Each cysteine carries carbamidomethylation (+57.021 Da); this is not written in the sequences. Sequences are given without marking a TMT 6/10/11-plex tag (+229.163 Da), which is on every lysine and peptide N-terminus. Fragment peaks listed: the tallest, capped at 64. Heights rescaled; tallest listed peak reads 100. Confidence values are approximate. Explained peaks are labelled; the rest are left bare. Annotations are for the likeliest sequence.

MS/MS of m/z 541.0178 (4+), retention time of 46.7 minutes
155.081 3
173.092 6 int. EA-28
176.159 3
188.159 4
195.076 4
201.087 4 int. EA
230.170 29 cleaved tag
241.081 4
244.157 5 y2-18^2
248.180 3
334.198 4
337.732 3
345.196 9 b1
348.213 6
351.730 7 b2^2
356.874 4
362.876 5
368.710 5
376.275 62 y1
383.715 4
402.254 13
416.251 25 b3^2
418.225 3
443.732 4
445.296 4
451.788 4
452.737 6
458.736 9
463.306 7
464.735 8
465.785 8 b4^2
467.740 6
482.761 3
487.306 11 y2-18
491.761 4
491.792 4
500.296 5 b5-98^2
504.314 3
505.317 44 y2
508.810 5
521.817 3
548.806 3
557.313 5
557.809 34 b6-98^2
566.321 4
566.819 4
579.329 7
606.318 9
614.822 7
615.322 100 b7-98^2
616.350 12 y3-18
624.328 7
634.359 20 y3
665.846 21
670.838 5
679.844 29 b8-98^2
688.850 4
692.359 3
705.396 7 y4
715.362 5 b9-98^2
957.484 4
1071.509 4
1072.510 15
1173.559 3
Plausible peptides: {"DKEVS[Phospho]DDEAEEK": "firm"}
Molecular formula: C79[13C]12H149N17[15N]3O37P | Calculated monoisotopic mass: 2160.0444 Da | Precursor error: -1.1 ppm | Share of listed intensity explained: 64% | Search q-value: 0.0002 | Source protein: Heat shock protein HSP 90-alpha (HSP90AA1, P07900) | Protein positions: 227-238 | Stretches of unproven order: S5-E8

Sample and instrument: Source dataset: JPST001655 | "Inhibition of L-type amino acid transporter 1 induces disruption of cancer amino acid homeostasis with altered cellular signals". Sampled organism(s): Homo sapiens. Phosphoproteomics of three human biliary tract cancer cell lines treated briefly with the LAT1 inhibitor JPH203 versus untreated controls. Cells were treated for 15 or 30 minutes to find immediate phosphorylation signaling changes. Digestion enzyme: trypsin. Instrument of acquisition: Q Exactive.